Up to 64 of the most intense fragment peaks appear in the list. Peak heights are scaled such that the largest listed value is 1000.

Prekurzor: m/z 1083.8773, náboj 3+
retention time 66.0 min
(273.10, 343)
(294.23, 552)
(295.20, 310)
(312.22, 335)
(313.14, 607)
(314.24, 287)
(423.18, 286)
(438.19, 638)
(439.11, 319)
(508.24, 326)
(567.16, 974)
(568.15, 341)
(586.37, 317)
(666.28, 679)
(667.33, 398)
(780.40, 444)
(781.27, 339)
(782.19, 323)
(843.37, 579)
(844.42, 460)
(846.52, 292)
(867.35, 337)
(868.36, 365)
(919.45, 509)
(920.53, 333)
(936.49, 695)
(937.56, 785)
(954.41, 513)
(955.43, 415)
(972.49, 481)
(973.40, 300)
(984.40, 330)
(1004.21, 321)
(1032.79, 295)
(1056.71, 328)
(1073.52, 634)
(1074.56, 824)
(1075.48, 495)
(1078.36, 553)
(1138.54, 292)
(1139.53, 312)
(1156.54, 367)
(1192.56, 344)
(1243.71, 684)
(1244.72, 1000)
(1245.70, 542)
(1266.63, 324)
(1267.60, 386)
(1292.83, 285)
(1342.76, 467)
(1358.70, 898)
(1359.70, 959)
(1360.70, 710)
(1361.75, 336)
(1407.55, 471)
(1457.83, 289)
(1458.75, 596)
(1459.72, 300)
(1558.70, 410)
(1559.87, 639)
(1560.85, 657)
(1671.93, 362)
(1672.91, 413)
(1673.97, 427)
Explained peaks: 294.23 is y2+, 423.18 is y3+, 586.37 is y4+, 843.37 is y7+, 972.49 is y8+, 1073.52 is y9+, 1243.71 is y11+, 1358.70 is y12+, 1457.83 is y13+, 1558.70 is y14+, 1671.93 is y15+, 438.19 is b3+, 567.16 is b4+, 666.28 is b5+, 867.35 is b7+, 954.41 is b8+, 1138.54 is b10+, 1266.63 is b11+, 273.10 is a2+, 568.15 is b4+ iso1, 973.40 is y8+ iso1, 1359.70 is y12+ iso1
Best match: NWHEVNSSPSKPTILTVDGLTEGSLYEFK as its M+1 isotope
Reliability: 40%
Other possibilities: NWHEVN(deam)SSPSKPTILTVDGLTEGSLYEFK - 10%

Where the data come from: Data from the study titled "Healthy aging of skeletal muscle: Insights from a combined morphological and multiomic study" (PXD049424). organism=Homo sapiens. Recorded for this sample: material: skeletal muscle biopsy; clinical group: healthy (no neuromuscular disorder); extract: whole tissue protein lysate, tryptic digest. The protein sample was treated with trypsin for digestion. Acquisition details: instrument Orbitrap Fusion Lumos, fragmentation HCD. Fragment m/z values are accurate only to about 0.5.